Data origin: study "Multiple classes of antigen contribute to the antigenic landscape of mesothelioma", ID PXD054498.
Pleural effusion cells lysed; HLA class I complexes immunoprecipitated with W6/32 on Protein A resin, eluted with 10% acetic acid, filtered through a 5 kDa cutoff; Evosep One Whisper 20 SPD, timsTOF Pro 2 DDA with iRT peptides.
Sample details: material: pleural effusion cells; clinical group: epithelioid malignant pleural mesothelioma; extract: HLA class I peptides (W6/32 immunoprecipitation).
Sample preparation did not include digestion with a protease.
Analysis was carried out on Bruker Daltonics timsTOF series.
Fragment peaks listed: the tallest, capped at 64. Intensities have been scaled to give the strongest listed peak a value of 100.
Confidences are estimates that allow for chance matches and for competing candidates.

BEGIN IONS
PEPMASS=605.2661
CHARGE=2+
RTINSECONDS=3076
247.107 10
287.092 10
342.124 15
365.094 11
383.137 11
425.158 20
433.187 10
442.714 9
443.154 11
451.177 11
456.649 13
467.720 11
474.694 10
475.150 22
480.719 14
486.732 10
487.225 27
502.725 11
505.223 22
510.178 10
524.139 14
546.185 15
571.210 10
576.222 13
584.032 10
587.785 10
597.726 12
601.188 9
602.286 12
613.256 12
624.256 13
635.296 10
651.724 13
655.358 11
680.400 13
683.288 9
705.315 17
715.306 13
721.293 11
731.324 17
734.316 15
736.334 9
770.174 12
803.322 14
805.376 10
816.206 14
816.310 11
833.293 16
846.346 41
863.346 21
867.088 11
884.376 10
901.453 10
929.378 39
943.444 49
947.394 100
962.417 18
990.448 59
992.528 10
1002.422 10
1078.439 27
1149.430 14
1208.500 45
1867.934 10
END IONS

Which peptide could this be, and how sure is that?
FELDPEDTML
Estimated probability: 99%
Alternatives: none in contention

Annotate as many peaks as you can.
705.315 y6, 505.223 b4, 602.286 b5, 731.324 b6, 846.346 b7, 947.394 b8, 1078.439 b9, 487.225 b4-18, 929.378 b8-18, 342.124 internal-DPE

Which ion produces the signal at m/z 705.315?
The annotation at m/z 705.315 is y6, which stands for the last 6 residues (PEDTML), charge 1+.

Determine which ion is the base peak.
The annotation at m/z 947.394 is b8, which stands for the first 8 residues (FELDPEDT), charge 1+.